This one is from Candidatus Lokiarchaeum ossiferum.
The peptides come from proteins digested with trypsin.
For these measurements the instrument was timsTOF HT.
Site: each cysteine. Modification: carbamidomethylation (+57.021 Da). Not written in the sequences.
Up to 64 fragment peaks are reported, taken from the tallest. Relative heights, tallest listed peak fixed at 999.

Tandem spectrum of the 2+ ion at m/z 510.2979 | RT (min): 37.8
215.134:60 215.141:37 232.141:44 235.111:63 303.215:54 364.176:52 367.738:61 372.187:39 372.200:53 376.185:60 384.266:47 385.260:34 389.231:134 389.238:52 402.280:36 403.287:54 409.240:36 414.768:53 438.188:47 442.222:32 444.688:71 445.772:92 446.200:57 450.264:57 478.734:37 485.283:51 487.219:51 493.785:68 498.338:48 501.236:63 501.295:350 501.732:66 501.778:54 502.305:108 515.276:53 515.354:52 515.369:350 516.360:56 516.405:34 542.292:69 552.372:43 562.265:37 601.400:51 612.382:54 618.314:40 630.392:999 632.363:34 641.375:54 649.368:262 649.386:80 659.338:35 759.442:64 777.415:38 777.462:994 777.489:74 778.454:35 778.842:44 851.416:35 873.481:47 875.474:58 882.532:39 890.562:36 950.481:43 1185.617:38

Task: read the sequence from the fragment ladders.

The precursor, m/z 510.2979 with charge state 2+, has neutral mass 1018.581 Da.

y series, C-terminal residue first, counted from water plus a proton (19.018):
y2 303.215: +284.197 = a gap, perhaps K + R
y3 402.280: +99.065 = V
y4 515.369: +113.089 = L/I
y5 630.392: +115.023 = D
y6 777.462: +147.070 = F
y7 890.562: +113.100 = L/I
Subtract the last y ion from the whole peptide (MH+): 129.03 = E

b ladder, read from the N-terminal end, beginning with a proton (1.007):
b 618.314: +617.307 = a gap (residues unknown)
b 873.481: +255.167 = a gap, perhaps R + V
MH+ less water exceeds the last b ion by 128.10, corresponding to K

Joining the ladders at b 873.481 and y 303.215: 156.10 = R

EIFDIVRK matches; calculated mass 1018.581 Da. These steps cannot tell L from I.

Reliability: 99%
Ions assigned: [(630.392, "y5"), (777.462, "y6"), (501.295, "precursor-H2O^2"), (515.369, "y4"), (445.772, "y7^2"), (759.442, "y6-H2O"), (376.185, "internal IFD"), (501.778, "precursor-NH3^2"), (612.382, "y5-H2O"), (303.215, "y2"), (389.238, "y6^2"), (487.219, "b4-H2O"), (498.338, "y4-NH3"), (873.481, "b7"), (618.314, "b5"), (372.187, "b3-H2O"), (215.141, "a2"), (402.280, "y3"), (890.562, "y7"), (385.260, "y3-NH3")]